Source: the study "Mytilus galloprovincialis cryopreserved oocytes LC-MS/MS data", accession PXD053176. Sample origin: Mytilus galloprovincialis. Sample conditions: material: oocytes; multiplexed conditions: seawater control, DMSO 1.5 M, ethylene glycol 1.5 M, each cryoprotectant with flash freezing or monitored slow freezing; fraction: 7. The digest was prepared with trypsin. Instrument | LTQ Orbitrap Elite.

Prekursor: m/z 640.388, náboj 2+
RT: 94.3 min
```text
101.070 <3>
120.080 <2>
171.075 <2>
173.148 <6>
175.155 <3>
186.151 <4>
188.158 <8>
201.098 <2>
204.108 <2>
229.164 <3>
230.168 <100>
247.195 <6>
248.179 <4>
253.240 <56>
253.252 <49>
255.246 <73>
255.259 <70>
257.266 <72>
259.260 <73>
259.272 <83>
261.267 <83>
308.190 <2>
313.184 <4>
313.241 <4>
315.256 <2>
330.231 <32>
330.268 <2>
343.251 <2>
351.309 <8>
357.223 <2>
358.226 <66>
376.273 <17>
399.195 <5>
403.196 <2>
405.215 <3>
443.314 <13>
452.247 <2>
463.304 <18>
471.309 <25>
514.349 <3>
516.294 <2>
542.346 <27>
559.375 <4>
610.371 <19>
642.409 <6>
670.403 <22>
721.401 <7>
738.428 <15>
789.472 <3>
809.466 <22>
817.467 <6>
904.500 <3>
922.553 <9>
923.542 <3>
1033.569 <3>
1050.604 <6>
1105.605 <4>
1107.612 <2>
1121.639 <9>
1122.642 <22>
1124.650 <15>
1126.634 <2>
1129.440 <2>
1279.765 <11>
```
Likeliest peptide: (tmt)-QIAQFSK(tmt)
Conf.: high
Modifications: a TMT 6/10/11-plex tag on the N-terminus and a TMT 6/10/11-plex tag on K7 | Monoisotopic mass: 1278.7702 Da | Intensity explained: 38% | Cleavages seen: 6 of 6 | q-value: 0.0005 | Measured neutral mass: 1278.761 Da | Residues whose order the peaks leave open: none
Matched peaks:
101.070  immonium Q
120.080  immonium F
230.168  tag ion
313.184  internal-IAQ
330.231  a1+
358.226  b1+
376.273  y1+
443.314  a2+
463.304  y2+
471.309  b2+
514.349  a3+
542.346  b3+
610.371  y3+
642.409  a4+
670.403  b4+
721.401  y4-NH3+
738.428  y4+
789.472  a5+
809.466  y5+
817.467  b5+
904.500  b6+
922.553  y6+
1279.765  parent+